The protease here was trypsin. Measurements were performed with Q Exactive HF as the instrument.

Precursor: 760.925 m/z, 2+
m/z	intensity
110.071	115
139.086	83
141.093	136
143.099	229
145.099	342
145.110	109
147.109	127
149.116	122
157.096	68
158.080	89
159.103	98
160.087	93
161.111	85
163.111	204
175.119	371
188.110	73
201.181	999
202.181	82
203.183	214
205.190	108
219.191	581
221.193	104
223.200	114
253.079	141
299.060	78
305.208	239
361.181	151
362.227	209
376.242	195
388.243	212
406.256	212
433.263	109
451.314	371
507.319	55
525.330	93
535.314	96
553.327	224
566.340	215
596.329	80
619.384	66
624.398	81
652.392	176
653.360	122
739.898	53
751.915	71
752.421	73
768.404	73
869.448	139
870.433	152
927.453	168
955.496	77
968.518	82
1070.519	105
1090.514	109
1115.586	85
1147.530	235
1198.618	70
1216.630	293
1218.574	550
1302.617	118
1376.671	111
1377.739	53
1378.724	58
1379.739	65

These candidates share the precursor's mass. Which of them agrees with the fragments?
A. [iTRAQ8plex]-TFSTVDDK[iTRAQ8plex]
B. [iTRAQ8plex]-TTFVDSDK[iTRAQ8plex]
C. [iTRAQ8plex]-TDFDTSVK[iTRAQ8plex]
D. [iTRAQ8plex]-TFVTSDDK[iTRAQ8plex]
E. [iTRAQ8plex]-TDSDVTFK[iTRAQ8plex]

Candidate D, [iTRAQ8plex]-TFVTSDDK[iTRAQ8plex].

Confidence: secure, 99%
Annotated peaks: tag ion 305.208, b1 406.256, y1 451.314, a2 525.330, b2-18 535.314, b2 553.327, y2 566.340, a3 624.398, b3 652.392, parent-18(2+) 751.915, parent-17(2+) 752.421, y4 768.404, y5 869.448, b6 955.496, y6 968.518, b7 1070.519, y7 1115.586